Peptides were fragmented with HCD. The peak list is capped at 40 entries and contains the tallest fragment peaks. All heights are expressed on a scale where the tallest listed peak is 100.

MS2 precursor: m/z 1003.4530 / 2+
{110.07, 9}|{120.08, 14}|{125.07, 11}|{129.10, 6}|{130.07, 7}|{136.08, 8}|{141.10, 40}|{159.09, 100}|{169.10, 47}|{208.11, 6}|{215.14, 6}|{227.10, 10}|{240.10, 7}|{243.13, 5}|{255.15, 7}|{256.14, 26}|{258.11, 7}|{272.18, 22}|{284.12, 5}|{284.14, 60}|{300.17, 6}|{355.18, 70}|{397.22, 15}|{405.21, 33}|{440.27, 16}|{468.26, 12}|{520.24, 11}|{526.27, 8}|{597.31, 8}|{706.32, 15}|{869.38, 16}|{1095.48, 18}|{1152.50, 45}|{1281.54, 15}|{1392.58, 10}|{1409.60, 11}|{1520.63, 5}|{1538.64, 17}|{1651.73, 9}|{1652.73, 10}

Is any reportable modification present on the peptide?
Modifications to report: none.

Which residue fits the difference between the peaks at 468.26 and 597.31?
Peak-to-peak difference 129.05; matches glutamate (E), residue mass 129.04.

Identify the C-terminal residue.
T = threonine.

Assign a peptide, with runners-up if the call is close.
APWIEQEGPEYWDRET
How sure: almost certain
Alternative assignments: none

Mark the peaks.
- 159.09: immonium W
- 355.18: b3
- 284.14: internal-PW
- 169.10: b2
- 1152.50: y9
- 141.10: a2
- 405.21: y3
- 256.14: internal-PW-CO
- 272.18: internal-WI-CO
- 1095.48: y8
- 1538.64: y12
- 440.27: a4
- 869.38: y6
- 706.32: y5
- 397.22: internal-PWI
- 1281.54: y10
- 468.26: b4
- 1409.60: y11
- 520.24: y4
- 227.10: internal-PE
- 1392.58: y11-NH3
- 1652.73: y13 M+1
- 1651.73: y13
- 136.08: immonium Y
- 526.27: internal-PWIE
- 597.31: b5
- 240.10: internal-EQ-H2O
- 258.11: internal-EQ
- 300.17: internal-WI
- 215.14: internal-IE-CO
- 1520.63: y12-H2O
- 284.12: internal-EGP
- 243.13: internal-IE

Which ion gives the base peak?
That's immonium W at m/z 159.09, in other words the immonium ion of tryptophan.

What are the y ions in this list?
y3, y4, y5, y6, y8, y9, y10, y11, y12 and y13.